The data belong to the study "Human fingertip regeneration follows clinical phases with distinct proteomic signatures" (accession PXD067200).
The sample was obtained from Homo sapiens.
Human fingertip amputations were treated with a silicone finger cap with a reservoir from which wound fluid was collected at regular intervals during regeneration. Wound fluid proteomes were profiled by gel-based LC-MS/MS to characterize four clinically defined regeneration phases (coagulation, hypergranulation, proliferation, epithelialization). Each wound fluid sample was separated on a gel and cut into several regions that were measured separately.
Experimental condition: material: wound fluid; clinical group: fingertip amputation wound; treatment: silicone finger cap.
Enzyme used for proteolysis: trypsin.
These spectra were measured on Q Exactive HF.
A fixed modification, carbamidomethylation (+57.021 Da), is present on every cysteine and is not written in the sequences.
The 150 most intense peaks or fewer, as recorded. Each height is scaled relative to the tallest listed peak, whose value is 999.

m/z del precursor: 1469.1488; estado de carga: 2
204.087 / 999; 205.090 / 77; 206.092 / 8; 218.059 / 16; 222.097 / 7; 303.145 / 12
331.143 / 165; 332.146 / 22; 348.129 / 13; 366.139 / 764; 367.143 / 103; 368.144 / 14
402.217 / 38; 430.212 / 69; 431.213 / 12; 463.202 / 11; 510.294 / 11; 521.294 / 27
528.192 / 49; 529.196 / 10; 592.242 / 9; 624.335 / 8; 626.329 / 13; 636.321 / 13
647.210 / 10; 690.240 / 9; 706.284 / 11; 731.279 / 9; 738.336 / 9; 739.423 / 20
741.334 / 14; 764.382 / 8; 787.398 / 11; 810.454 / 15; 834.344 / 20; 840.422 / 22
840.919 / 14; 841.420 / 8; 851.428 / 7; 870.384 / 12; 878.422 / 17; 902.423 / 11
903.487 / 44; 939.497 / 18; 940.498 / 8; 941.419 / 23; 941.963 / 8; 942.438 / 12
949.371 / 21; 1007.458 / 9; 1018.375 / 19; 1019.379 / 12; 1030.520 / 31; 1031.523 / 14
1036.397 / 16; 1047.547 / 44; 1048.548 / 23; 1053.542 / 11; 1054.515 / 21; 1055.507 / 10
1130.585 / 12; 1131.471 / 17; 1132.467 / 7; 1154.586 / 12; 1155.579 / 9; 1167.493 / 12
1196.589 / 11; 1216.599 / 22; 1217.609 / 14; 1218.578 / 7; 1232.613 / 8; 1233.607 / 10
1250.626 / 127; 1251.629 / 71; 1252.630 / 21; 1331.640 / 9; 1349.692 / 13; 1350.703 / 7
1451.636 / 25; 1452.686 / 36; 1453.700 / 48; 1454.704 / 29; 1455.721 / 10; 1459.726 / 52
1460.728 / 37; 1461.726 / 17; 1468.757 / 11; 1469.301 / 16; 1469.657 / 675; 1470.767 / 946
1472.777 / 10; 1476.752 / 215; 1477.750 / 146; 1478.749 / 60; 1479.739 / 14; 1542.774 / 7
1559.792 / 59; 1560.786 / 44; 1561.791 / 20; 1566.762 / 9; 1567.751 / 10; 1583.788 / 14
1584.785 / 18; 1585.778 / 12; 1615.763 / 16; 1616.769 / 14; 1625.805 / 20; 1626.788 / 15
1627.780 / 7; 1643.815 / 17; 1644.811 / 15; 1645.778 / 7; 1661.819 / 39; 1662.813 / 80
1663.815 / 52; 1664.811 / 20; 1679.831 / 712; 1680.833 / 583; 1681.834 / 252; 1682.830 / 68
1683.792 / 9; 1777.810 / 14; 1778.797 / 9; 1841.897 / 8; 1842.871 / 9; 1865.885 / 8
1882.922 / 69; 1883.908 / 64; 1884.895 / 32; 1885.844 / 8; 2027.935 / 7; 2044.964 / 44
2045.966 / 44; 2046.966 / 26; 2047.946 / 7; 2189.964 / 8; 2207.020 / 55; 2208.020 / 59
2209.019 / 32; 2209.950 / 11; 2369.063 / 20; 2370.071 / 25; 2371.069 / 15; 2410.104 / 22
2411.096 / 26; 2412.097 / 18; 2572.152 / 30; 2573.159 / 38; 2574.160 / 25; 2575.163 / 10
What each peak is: y(9) 1047.547 | b(2) +CG 218.059 | b(3) +L 331.143 | b(4) +V 430.212 | b(6) +PV 626.329 | b(7) +L 739.423 | b(8) +A 810.454 | b(9) +E 939.497 | b(10) +N 1053.542 | b(11) +Y 1216.599 | y(9)-17 1030.520 | a(3) 303.145 | a(4) 402.217 | HexNAc oxonium 204.087 | HexHexNAc oxonium 366.139 | Hex2HexNAc oxonium 528.192 | Y1^2 840.422 | Y0 1476.752 | Y1 1679.831 | Y2 1882.922 | Y3 2044.964 | Y4 2207.020 | Y5 2369.063 | int PVLAE 510.294 | int PVLAEN 624.335 | HexNAc oxonium isotope 205.090 | HexNAc oxonium 2nd isotope 206.092 | b(3) isotope 332.146 | HexHexNAc oxonium isotope 367.143 | HexHexNAc oxonium 2nd isotope 368.144 | b(4) isotope 431.213 | Hex2HexNAc oxonium isotope 529.196 | Y1^2 isotope 840.919 | Y1^2 2nd isotope 841.420 | b(9) isotope 940.498 | y(9)-17 isotope 1031.523 | y(9) isotope 1048.548 | b(11) isotope 1217.609 | Y0 isotope 1477.750 | Y0 2nd isotope 1478.749 | Y1 isotope 1680.833 | Y1 2nd isotope 1681.834 | Y1 3rd isotope 1682.830 | Y3 isotope 2045.966 | Y3 2nd isotope 2046.966 | Y4 isotope 2208.020 | Y4 2nd isotope 2209.019 | Y5 isotope 2370.071 | Y5 2nd isotope 2371.069
Assignment: CGLVPVLAENYN[+1460.5288]K
Match confidence: probable
PTMs: an N-glycan of composition HexNAc4Hex4 on N12 | Elemental formula: C121H197N21O60S | Calculated monoisotopic mass: 2936.2730 Da | Error: +3.4 ppm | Share of listed intensity explained: 59% | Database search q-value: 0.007 | Protein match: Serotransferrin (TF, P02787) | Position in protein: 421-433 | Taxon: Homo sapiens | Measured neutral mass: 2936.283 Da | Order not fixed by the main ion series: C1-G2, P5-V6, N12-K13